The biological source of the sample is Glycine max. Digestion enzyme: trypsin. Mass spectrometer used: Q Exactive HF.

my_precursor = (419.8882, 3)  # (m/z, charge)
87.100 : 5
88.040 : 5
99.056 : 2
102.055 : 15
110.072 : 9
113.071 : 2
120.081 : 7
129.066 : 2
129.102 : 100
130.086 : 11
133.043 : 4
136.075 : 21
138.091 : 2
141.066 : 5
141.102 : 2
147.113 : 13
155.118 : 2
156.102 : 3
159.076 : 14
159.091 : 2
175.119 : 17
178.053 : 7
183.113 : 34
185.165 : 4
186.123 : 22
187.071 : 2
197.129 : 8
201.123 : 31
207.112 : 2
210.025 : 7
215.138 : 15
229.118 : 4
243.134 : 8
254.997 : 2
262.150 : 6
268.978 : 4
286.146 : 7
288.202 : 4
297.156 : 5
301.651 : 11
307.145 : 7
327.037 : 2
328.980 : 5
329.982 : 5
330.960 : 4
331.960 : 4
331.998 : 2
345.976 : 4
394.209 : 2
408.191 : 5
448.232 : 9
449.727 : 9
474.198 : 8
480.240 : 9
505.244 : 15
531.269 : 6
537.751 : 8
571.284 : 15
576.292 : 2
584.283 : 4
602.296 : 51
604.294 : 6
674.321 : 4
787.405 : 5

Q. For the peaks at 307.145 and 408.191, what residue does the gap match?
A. The peaks are 101.046 apart, matching threonine (T) with residue mass 101.048.

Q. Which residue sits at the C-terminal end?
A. The residue is lysine (K).

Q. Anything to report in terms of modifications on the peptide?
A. Yes, it is modified: carbamidomethylation on C10.

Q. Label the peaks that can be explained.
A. y1 +K = 147.113 | y2 +C[Carbamidomethyl] = 307.145 | y3 +T = 408.191 | y4 +P = 505.244 | y5 +P = 602.296 | y5++ = 301.651 | y7 +GK = 787.405 | y7++ = 394.209 | b2 +EV = 229.118 | y1-H2O = 129.102 | y1-NH3 = 130.086 | y5-H2O = 584.283 | y8-H2O++ = 449.727 | a1 = 102.055 | a2 = 201.123 | imm. C(cam) = 133.043

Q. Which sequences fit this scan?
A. EVLEGKPPTC[Carbamidomethyl]K
Estimated confidence: secure
Other candidates: none in contention

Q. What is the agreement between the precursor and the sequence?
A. Referenced to the computed m/z of 419.8884, the error is -0.6 ppm.

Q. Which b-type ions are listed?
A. b2.